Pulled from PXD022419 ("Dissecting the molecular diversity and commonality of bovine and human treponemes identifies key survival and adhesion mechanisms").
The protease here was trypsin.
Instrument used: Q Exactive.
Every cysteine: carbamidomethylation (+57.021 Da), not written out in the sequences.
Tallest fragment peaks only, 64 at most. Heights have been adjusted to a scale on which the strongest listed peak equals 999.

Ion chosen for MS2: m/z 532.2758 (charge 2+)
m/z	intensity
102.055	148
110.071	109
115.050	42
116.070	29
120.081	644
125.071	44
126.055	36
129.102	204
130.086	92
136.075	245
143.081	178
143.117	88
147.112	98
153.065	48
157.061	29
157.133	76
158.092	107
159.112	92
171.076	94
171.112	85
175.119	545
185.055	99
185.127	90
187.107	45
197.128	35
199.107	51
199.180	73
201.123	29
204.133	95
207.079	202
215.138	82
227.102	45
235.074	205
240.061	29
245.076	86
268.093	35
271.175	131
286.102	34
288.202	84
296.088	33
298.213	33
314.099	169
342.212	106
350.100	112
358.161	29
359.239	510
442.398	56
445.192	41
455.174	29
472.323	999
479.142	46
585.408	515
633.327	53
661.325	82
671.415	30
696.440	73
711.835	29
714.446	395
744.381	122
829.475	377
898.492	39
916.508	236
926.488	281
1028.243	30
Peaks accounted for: y1 +R (175.119), y2 +L (288.202), y3 +A (359.239), y4 +I (472.323), y5 +I (585.408), y6 +E (714.446), y7 +D (829.475), y8 +S (916.508), b2 +M(ox)S (235.074), b3 +D (350.100), b4 +E (479.142), y1-17 (158.092), y2-17 (271.175), y3-17 (342.212), y6-18 (696.440), y8-18 (898.492), b2-64 (171.076), b3-64 (286.102), a2 (207.079), int. IA-28 (157.133), int. IA (185.127), int. DE (245.076), int. IIA (298.213), int. DEI (358.161), int. SDEI (445.192), imm(E) (102.055)
Shortlist:
1. M(ox)SDEIIALR: 99%
Molecular formula: C44H78N12O16S; Monoisotopic mass: 1062.5379 Da; Mass error: -0.8 ppm; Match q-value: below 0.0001; Protein: Outer membrane protein (HMPREF9195_01346, A0AA87NLU8); Position in protein: 62-70; Order not shown by the fragments: none